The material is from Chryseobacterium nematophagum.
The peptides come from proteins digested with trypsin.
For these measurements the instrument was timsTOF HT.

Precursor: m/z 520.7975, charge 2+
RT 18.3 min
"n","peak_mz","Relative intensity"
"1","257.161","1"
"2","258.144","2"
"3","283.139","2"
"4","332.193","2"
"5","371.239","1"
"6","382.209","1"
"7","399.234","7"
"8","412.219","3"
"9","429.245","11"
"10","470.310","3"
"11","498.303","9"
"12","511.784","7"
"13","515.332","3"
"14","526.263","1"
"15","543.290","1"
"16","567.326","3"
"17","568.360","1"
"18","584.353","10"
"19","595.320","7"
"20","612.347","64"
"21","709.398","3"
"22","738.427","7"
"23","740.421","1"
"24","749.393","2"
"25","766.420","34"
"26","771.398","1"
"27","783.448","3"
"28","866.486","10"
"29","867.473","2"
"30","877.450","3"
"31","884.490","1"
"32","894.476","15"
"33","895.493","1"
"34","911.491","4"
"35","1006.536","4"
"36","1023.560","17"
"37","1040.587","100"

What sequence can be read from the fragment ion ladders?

The neutral mass is 1039.580 Da for the 2+ precursor at m/z 520.7975.

y ions read from the C-terminal end; the starting point is water plus a proton (19.018):
y(n) 332.193: +313.175 = an unread stretch
y(n) 429.245: +97.052 = P
y(n) 543.290: +114.045 = N
y(n) 771.398: +228.108 = a gap, perhaps D + L/I, or E + V, or M + P
y(n) 884.490: +113.092 = L/I
Gap from the last y ion to MH+: 156.10 = R

From a start of one proton (1.007), the b ions read from the N-terminal end:
b(n) 399.234: +398.227 = an unread stretch
b(n) 498.303: +99.069 = V
b(n) 612.347: +114.044 = N
b(n) 709.398: +97.051 = P
b(n) 766.420: +57.022 = G
b(n) 894.476: +128.056 = Q
The whole peptide (MH+ - H2O) lies 128.10 above the last b ion, matching K

Between the cleavages of b 399.234 and y 771.398, by the precursor mass: 129.04 = E

Match: RIEVNPGQK, calculated mass 1039.577 Da. The masses do not tell L from I, so that choice is not read from the ladders.

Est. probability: 0.99
Ions assigned: 332.193 (y3); 429.245 (y4); 543.290 (y5); 771.398 (y7); 884.490 (y8); 399.234 (b3); 498.303 (b4); 612.347 (b5); 709.398 (b6); 766.420 (b7); 894.476 (b8); 257.161 (y2-H2O); 258.144 (y2-NH3); 412.219 (y4-NH3); 526.263 (y5-NH3); 382.209 (b3-NH3); 595.320 (b5-NH3); 749.393 (b7-NH3); 877.450 (b8-NH3); 371.239 (a3); 470.310 (a4); 584.353 (a5); 738.427 (a7); 866.486 (a8); 1040.587 (prec); 283.139 (PGQ internal)